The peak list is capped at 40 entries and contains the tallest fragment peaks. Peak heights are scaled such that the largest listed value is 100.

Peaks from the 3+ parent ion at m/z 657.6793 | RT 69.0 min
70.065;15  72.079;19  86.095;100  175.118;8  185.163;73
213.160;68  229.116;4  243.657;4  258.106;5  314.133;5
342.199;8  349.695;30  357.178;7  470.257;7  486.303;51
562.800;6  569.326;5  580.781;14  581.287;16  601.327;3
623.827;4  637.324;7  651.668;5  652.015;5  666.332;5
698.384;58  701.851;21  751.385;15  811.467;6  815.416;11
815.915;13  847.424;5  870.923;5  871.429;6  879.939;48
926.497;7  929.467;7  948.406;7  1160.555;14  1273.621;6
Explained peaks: no ion series assigned
Call: unassigned
Precursor neutral mass: 1970.016 Da

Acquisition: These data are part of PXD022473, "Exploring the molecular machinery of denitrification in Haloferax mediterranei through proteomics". The sample originates from Haloferax mediterranei ATCC 33500. The proteins underwent trypsin digestion. Peptides were fragmented with CID.